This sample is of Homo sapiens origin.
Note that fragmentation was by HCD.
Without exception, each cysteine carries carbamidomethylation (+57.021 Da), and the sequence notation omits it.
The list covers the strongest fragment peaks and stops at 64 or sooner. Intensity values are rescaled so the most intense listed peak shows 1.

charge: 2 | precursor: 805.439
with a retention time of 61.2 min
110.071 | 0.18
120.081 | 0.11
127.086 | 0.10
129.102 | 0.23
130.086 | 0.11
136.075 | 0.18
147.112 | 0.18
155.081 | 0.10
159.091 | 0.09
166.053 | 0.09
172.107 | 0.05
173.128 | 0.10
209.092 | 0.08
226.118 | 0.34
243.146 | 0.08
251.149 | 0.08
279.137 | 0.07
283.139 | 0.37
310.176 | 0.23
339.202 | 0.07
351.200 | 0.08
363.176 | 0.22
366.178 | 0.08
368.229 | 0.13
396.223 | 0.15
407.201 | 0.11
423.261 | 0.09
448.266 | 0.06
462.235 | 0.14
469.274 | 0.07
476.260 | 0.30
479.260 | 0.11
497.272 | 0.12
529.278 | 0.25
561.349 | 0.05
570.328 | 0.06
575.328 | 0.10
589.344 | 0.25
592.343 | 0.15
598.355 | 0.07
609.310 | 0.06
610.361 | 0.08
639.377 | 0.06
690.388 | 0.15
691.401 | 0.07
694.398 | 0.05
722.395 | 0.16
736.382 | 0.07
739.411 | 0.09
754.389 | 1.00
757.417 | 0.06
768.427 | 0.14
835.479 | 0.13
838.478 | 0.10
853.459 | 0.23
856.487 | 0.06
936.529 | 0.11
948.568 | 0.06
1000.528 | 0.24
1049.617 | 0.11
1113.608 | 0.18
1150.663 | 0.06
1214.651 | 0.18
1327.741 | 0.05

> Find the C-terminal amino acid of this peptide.
The residue is methionine (M).

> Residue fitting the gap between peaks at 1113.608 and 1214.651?
The gap comes to 101.043. The residue that fits is threonine (T), residue mass 101.048.

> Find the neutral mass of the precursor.
The value is 1608.863 Da, the product of (m/z − 1.00728) and 2.

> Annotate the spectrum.
166.053: y1 +M[+15.9949], 279.137: y2 +L, 529.278: y4 +HI, 754.389: y6 +PQ, 853.459: y7 +V, 1000.528: y8 +F, 1113.608: y9 +L, 1214.651: y10 +T, 1327.741: y11 +L, 155.081: b2 +GP, 283.139: b3 +Q, 396.223: b4 +L, 497.272: b5 +T, 610.361: b6 +L, 757.417: b7 +F, 856.487: b8 +V, 690.388: y6-CH4SO, 936.529: y8-CH4SO, 1049.617: y9-CH4SO, 1150.663: y10-CH4SO, 479.260: b5-H2O, 592.343: b6-H2O, 739.411: b7-H2O, 838.478: b8-H2O, 127.086: a2, 368.229: a4, 469.274: a5, 226.118: internal-PQ, 251.149: internal-HI, 339.202: internal-PQL, 363.176: internal-PQH, 476.260: internal-PQHI, 589.344: internal-PQHIL, 110.071: Imm-H, 120.081: Imm-F

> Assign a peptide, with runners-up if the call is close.
GPQLTLFVPQHILM[+15.9949]
Certainty: firm, 99%

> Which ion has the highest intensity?
At m/z 754.389 the ion is y6, which denotes the last 6 residues (PQHILM), charge 1+.

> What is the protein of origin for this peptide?
Beta-galactosidase (GLB1, P16278), residues 596 to 609.

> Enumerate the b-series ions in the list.
b2, b3, b4, b5, b6, b7 and b8.